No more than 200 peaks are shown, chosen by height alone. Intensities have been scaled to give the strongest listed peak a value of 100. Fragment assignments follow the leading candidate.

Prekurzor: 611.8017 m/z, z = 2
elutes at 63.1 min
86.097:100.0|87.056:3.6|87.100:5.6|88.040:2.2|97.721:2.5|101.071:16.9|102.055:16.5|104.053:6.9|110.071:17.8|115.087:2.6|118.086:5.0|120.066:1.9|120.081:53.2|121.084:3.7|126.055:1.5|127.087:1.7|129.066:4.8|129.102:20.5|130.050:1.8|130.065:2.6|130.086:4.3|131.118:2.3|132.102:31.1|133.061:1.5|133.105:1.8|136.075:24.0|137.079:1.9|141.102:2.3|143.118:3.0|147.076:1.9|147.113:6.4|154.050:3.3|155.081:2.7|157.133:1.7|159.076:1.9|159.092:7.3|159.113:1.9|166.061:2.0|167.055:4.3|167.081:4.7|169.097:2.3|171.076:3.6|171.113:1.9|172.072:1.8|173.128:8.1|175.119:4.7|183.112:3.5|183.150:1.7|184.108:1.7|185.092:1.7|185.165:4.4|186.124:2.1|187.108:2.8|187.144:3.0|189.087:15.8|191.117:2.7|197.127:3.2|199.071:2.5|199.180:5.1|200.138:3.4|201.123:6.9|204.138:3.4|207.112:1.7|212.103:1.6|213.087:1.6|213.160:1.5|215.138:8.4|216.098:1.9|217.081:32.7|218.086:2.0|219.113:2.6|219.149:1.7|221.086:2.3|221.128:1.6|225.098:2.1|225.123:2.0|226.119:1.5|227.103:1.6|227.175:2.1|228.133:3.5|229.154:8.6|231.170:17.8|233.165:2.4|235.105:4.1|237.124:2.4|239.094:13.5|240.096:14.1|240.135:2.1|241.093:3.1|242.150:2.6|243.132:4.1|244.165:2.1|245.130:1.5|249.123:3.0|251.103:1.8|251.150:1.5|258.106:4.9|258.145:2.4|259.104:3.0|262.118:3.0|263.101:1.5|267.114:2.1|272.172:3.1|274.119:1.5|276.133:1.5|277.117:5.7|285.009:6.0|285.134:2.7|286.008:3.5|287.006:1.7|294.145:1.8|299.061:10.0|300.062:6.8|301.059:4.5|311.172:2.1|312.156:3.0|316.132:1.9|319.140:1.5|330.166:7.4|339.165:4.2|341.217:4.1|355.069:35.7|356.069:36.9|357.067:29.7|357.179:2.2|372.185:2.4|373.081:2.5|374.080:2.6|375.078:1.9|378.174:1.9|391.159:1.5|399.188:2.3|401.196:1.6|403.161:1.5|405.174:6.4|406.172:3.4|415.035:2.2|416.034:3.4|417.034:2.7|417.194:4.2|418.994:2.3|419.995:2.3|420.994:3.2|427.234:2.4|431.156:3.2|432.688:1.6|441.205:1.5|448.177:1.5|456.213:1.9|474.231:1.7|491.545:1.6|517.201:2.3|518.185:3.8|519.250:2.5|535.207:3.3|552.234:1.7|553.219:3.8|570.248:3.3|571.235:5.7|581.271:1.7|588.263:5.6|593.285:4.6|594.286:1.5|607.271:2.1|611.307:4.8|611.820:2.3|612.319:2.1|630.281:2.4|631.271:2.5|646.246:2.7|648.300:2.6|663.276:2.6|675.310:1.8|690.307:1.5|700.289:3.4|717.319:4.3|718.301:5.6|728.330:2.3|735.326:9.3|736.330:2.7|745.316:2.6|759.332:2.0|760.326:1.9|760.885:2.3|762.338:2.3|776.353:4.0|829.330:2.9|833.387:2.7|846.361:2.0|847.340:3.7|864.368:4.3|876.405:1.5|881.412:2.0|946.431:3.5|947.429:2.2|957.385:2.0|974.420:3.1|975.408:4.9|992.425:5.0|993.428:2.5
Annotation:
- 86.10: L/I immonium
- 87.06: N immonium
- 87.10: L/I immonium 13C
- 101.07: Q immonium
- 102.06: E immonium
- 120.08: F immonium
- 121.08: F immonium 13C
- 132.10: y1
- 133.11: y1 13C
- 189.09: a2
- 199.07: b2-H2O
- 213.16: y2-H2O
- 217.08: b2
- 218.09: b2 13C
- 231.17: y2
- 240.14: int(LSG-H2O)
- 241.09: int(SGN-H2O)
- 258.15: int(LSG)
- 259.10: int(SGN)
- 312.16: b3-H2O
- 319.14: int(GNF)
- 330.17: b3
- 339.17: int(EQV-H2O)
- 341.22: y3-H2O
- 357.18: int(EQV)
- 372.19: int(LSGN)
- 391.16: int(NFE)
- 399.19: b4-H2O
- 405.17: int(FEQ)
- 406.17: int(SGNF)
- 417.19: b4
- 456.21: b5-H2O
- 570.25: b6-H2O
- 571.24: b6-NH3
- 588.26: b6
- 717.32: b7-H2O
- 718.30: b7-NH3
- 735.33: b7
- 736.33: b7 13C
- 846.36: b8-H2O
- 847.34: b8-NH3
- 864.37: b8
- 876.41: y8-NH3
- 974.42: b9-H2O
- 975.41: b9-NH3
- 992.43: b9
- 993.43: b9 13C
Candidate: SELSGNFEQVI (99%)
PTMs: none
Elemental formula: C53H83N13O20
Matched intensity: 41%
Cleavages seen: 8 of 10
Observed mass: 1221.589 Da
Residues whose order the peaks leave open: S1-E2, G5-N6

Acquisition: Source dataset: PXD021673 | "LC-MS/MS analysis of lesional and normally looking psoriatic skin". Sample organism: Homo sapiens. Recorded for this sample: material: healthy skin; clinical group: healthy volunteer. Peptides were produced with trypsin as the protease. Measured on Q Exactive (HCD).